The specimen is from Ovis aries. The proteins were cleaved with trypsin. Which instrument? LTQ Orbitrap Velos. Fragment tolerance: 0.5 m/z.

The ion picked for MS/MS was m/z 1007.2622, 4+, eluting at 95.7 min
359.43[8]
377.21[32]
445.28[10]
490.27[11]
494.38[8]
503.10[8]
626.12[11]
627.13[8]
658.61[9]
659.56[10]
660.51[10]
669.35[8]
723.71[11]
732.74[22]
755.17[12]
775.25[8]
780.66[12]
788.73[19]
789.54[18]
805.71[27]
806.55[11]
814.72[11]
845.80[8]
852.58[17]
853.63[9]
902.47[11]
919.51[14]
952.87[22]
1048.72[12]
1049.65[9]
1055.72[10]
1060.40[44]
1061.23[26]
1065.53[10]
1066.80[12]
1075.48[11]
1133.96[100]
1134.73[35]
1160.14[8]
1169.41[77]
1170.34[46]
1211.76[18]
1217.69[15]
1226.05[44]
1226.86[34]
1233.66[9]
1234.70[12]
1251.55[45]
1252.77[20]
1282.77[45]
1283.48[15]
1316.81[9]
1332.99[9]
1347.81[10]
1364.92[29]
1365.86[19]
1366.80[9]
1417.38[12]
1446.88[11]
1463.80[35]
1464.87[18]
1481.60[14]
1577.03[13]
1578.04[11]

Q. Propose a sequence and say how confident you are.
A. FNDLGEENFQGLVLIAFSQYLQQC[Carbamidomethyl]PFDEHVKLVK 0.99

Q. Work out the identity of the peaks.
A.
  359.43 y3
  377.21 b3
  490.27 b4
  814.72 y13++
  852.58 y7
  853.63 y7 isotope
  902.47 b8-NH3
  919.51 b8
  1060.40 y17++
  1133.96 y18++
  1169.41 y19++
  1211.76 y10
  1226.05 y20++
  1233.66 b11-H2O
  1251.55 b11
  1463.80 b13
  1464.87 b13 isotope

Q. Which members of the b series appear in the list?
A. b3, b4, b8, b11 and b13.

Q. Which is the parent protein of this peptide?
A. Albumin (ALB, P14639), residues 35 to 68 (shared; other genes: 1).

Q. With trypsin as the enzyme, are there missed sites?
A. missed=1; after K31.